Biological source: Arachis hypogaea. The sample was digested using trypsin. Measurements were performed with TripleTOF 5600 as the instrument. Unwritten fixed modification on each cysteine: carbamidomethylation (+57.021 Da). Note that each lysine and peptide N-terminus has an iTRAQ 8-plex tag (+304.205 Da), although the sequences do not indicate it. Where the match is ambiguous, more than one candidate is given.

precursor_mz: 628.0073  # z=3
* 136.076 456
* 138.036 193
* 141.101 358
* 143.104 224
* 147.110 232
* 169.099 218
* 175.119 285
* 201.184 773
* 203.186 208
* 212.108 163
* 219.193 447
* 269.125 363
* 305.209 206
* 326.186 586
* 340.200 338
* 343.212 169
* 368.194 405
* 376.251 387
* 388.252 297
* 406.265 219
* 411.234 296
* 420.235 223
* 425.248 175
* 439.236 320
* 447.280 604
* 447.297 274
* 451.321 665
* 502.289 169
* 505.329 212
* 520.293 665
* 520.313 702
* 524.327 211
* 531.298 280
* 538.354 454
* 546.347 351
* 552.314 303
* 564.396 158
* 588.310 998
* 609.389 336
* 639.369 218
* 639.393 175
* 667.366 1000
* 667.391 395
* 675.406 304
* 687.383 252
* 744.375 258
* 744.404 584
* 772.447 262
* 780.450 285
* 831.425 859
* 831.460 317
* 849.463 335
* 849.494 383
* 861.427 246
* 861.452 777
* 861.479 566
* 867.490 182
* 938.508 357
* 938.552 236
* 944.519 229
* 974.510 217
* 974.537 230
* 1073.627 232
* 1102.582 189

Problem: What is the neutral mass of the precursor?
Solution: With 1.00728 as the proton mass, (m/z − 1.00728) × 3 = 1881.000 Da.

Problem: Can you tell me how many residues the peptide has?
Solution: The peptide is 16 residues long.

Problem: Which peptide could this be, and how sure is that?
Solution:
* TNFLSALSGVGSTPAR, probability 0.99

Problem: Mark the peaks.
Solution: {"y1 +R": 175.12, "y3 +PA": 343.21, "y5 +ST": 531.30, "y6 +G": 588.31, "y7 +V": 687.38, "y8 +G": 744.40, "y9 +S": 831.43, "y10 +L": 944.52, "y12 +SA": 1102.58, "b1 +T": 406.27, "b2 +N": 520.31, "b3 +F": 667.37, "b4 +L": 780.45, "b5 +S": 867.49, "b6 +A": 938.51, "y3-NH3": 326.19, "b2-H2O": 502.29, "b5-H2O": 849.46, "a3": 639.37}

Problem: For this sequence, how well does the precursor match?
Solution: The calculated m/z equals 628.0160; accordingly, the error equals -13.9 ppm.

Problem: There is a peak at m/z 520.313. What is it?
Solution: The peak at m/z 520.313 belongs to b2, i.e. the first 2 residues (TN), charge 1+.

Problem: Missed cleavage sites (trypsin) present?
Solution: None.